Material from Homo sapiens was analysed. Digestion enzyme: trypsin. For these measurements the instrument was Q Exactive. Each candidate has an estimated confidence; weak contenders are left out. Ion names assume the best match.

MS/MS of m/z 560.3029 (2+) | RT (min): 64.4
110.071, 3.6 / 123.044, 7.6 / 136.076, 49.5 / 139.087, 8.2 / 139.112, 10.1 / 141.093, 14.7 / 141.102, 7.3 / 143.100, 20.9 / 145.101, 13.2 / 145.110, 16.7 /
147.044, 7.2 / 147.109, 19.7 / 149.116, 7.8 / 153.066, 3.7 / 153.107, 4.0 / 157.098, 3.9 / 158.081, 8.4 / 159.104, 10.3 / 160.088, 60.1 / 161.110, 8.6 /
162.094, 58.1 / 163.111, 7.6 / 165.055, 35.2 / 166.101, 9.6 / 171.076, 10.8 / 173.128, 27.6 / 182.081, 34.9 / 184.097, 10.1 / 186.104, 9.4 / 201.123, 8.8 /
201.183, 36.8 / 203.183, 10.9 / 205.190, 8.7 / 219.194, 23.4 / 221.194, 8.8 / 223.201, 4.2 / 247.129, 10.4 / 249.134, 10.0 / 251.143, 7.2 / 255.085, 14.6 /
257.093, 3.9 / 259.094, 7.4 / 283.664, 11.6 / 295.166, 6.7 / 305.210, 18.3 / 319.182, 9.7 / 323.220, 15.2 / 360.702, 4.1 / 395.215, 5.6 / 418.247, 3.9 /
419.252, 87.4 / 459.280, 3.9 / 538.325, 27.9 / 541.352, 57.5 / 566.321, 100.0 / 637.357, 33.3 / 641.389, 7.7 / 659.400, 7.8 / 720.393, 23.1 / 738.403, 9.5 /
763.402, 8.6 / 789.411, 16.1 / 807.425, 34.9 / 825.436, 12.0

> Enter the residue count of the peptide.
Peptide length = 7 residues.

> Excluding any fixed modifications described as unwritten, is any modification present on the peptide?
Yes, the following: an iTRAQ 8-plex tag on the N-terminus.

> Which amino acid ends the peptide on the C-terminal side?
Y (tyrosine).

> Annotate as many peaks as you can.
136.08 imm. Y, 182.08 y1, 295.17 y2, 305.21 intact tag, 419.25 b1, 538.33 a2, 566.32 b2, 637.36 b3, 720.39 b4-H2O, 738.40 b4, 807.43 b5-H2O, 825.44 b5

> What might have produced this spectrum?
[iTRAQ8plex]-NFATSLY, probability 0.99